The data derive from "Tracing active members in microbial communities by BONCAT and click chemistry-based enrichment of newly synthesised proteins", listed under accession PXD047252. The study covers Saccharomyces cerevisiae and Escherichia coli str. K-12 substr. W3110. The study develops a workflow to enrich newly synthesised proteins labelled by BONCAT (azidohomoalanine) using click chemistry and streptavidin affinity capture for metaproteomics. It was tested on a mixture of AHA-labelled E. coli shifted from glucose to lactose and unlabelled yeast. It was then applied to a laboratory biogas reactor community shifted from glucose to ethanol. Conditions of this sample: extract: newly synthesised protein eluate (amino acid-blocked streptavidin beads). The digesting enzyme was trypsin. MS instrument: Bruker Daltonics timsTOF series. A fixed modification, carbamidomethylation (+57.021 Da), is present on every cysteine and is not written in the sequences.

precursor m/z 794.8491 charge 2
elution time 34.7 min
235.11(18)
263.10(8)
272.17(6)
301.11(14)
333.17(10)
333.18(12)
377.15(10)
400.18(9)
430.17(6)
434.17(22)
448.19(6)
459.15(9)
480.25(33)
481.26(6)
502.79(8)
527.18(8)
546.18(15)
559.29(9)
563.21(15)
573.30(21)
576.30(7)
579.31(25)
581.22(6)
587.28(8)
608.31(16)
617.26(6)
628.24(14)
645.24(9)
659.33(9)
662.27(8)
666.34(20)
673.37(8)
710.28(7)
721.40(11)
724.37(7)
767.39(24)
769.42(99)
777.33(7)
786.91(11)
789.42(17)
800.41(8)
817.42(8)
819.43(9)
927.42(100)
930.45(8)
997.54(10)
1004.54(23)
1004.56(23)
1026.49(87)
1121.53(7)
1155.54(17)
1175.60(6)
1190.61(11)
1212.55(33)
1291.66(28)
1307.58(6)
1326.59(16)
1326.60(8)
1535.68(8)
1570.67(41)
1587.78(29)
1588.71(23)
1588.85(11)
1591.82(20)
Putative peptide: DFNGEVCTSVFDAK
Certainty: 99%
Mods: only the fixed ones
Chemical formula: C68H101N17O25S
Matched intensity: 45%
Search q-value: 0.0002
Protein: Glyceraldehyde-3-phosphate dehydrogenase A (gapA, P0A9B4)
Location: 283-296
Observed mass: 1587.684 Da
Specificity: one end was not made by the enzyme
Order not shown by the fragments: D1-F2, D12-K14
Peaks accounted for: 235.11 = a2; 263.10 = b2; 301.11 = NGE internal; 333.18 = y3; 377.15 = b3; 400.18 = NGEV internal; 434.17 = b4; 448.19 = VCTS internal; 480.25 = y4; 546.18 = b5-NH3; 563.21 = b5; 579.31 = y5; 645.24 = b6-NH3; 662.27 = b6; 666.34 = y6; 767.39 = y7; 927.42 = y8; 1026.49 = y9; 1155.54 = y10; 1212.55 = y11; 1326.60 = y12